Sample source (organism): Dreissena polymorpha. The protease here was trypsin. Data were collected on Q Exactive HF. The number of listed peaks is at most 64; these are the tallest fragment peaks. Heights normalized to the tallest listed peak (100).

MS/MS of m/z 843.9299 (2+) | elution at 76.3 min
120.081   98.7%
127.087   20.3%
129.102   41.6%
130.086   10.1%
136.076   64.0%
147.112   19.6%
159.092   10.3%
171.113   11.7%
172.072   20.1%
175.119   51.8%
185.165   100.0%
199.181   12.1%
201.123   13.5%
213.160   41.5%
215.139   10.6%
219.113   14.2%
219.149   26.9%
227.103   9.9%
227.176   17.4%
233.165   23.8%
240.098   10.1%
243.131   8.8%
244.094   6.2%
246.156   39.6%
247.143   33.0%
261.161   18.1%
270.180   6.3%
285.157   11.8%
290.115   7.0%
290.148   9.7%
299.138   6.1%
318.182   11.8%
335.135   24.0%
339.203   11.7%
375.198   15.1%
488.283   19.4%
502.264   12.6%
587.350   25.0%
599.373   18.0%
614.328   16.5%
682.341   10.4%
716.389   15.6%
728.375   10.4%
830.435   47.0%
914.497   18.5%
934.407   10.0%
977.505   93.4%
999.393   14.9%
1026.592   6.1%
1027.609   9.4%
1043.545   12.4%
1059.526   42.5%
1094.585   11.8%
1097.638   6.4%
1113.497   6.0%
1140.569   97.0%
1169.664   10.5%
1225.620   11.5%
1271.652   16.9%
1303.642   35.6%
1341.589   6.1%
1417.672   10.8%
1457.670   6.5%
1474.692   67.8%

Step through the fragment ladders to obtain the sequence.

Neutral mass 1685.845 Da (precursor m/z 843.9299, 2+).

In the y series, reading runs from the C-terminus and begins at water plus a proton (19.018):
y1 175.119: +156.101 = R
y2 246.156: +71.037 = A
y3 375.198: +129.042 = E
y4 488.283: +113.085 = L/I
y5 587.350: +99.067 = V
y6 716.389: +129.039 = E
y7 830.435: +114.046 = N
y8 977.505: +147.070 = F
y9 1140.569: +163.064 = Y
y10 1303.642: +163.073 = Y
y11 1417.672: +114.030 = N
y12 1474.692: +57.020 = G
Interval from the last y ion to the full peptide (MH+): 212.16 = a gap that fits L/I + V (order open)

Series: b; read from: N-terminus; start: a proton (1.007):
b2 213.160: +212.153 = a gap that fits L/I + V (order open)
b3 270.180: +57.020 = G

That gives <212.153>GNYYFNEVLEAR; these steps do not settle the rest. Any L could be I.

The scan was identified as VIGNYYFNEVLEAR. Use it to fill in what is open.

VI weighs 212.152, for the gap of 212.153.
Total: 1685.841 Da calculated, 1685.845 Da from the precursor.

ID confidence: 0.99
Peaks accounted for: 120.081: immonium F, 136.076: immonium Y, 171.113: int(IG), 172.072: int(GN), 175.119: y1, 185.165: a2, 213.160: b2, 215.139: int(LE-CO), 243.131: int(LE), 244.094: int(NE), 246.156: y2, 270.180: b3, 285.157: int(IGN), 335.135: int(GNY), 375.198: y3, 488.283: y4, 587.350: y5, 716.389: y6, 830.435: y7, 977.505: y8, 1140.569: y9, 1303.642: y10, 1417.672: y11, 1457.670: y12-NH3, 1474.692: y12